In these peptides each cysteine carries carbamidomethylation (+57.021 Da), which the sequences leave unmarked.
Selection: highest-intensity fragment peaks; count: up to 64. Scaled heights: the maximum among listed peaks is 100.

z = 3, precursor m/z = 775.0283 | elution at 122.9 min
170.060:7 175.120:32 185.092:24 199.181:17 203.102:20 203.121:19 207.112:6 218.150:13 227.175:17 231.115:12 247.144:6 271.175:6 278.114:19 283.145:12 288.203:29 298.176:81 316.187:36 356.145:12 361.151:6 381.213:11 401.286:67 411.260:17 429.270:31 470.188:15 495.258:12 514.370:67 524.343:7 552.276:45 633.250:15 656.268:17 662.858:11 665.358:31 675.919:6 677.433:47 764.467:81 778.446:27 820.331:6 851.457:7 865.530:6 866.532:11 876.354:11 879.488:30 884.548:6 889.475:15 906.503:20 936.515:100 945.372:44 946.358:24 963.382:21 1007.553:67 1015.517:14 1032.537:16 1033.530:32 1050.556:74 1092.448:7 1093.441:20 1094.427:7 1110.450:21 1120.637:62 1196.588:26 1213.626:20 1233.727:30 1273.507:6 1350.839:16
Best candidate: WPEENYGSFYNGDSYIILR
ID confidence: secure, 99%
Alternatives: none found
Modified residues: none; Chemical formula: C108H147N25O33; Monoisotopic mass: 2322.0593 Da; Error: +1.6 ppm; Matched intensity: 55%; Bonds covered: 13 of 18; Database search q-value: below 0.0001; Species: Nematostella vectensis; Observed mass: 2322.063 Da
Assigned peaks:
| m/z | ion |
|---|---|
| 175.120 | y1 |
| 288.203 | y2 |
| 401.286 | y3 |
| 514.370 | y4 |
| 677.433 | y5 |
| 764.467 | y6 |
| 879.488 | y7 |
| 936.515 | y8 |
| 1050.556 | y9 |
| 1213.626 | y10 |
| 656.268 | b5 |
| 876.354 | b7 |
| 963.382 | b8 |
| 1110.450 | b9 |
| 1273.507 | b10 |
| 271.175 | y2-NH3 |
| 1032.537 | y9-H2O |
| 1033.530 | y9-NH3 |
| 1196.588 | y10-NH3 |
| 945.372 | b8-H2O |
| 946.358 | b8-NH3 |
| 1092.448 | b9-H2O |
| 199.181 | internal II-CO |
| 227.175 | internal II |
| 278.114 | internal NY |
| 356.145 | internal PEE |
| 470.188 | internal PEEN |
| 633.250 | internal PEENY |

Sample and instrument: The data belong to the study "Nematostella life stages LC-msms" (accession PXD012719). Sample origin: Nematostella vectensis. Proteolysis was carried out with trypsin. The spectra come from Q Exactive, and fragmentation was by HCD.